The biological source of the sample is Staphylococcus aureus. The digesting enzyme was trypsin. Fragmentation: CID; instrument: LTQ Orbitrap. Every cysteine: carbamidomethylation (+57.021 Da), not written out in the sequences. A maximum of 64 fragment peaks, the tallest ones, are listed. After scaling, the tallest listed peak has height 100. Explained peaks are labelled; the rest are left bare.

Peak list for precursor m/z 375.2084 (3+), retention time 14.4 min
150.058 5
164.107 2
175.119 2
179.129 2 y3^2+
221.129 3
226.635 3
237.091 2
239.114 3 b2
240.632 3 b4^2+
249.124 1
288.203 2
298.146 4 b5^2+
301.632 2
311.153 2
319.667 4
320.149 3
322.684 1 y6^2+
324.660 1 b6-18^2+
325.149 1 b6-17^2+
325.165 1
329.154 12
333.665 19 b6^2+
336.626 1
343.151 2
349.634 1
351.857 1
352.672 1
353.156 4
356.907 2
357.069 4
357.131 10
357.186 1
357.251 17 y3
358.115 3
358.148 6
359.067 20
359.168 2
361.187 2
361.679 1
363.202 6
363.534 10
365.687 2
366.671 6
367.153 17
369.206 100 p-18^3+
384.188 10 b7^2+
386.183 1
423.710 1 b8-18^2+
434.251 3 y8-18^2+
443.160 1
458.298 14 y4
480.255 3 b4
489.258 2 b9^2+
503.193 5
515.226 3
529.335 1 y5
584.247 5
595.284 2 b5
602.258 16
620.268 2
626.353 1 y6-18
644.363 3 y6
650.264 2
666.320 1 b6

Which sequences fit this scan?
#1 THLQDATPIK	confident

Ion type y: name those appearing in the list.
y3, y4, y5 and y6.

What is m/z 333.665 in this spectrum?
At m/z 333.665: b6^2+, corresponding to the first 6 residues (THLQDA), charge 2+.